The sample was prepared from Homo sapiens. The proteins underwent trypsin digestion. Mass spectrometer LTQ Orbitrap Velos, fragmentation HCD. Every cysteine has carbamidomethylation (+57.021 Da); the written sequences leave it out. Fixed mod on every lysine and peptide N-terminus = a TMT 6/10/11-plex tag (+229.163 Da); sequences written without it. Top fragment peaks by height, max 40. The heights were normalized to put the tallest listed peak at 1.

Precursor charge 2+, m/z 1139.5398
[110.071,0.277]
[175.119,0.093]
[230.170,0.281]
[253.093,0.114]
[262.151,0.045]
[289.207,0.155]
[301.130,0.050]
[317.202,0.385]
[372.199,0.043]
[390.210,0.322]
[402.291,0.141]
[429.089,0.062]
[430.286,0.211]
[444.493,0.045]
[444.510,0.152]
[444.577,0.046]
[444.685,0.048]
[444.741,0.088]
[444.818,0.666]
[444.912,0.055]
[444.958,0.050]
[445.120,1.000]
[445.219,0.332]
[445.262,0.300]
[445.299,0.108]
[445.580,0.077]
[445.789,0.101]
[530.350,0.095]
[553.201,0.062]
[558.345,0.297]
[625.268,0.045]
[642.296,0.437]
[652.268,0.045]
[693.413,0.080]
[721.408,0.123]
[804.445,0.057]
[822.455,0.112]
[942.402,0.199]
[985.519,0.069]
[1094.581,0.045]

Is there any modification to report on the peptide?
Modifications to report: none.

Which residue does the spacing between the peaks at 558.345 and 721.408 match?
gap=163.063; residue=tyrosine (Y); residue mass=163.063

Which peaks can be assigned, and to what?
imm H at 110.071, y1 at 175.119, tag ion at 230.170, DH internal at 253.093, y2 at 262.151, a1 at 289.207, YH internal at 301.130, b1 at 317.202, y3-H2O at 372.199, y3 at 390.210, a2 at 402.291, b2 at 430.286, a3 at 530.350, b3 at 558.345, y5-NH3 at 625.268, y5 at 642.296, a4 at 693.413, b4 at 721.408, b5-H2O at 804.445, b5 at 822.455, y8 at 942.402, b6 at 985.519

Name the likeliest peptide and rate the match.
SIQYTYHVDANDHDQSR (0.99)

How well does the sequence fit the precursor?
m/z calculated: 1139.5379. Resulting error: +1.6 ppm.

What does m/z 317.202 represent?
Assignment for m/z 317.202: b1, i.e. the first residue (S), charge 1+.

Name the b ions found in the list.
b1, b2, b3, b4, b5 and b6.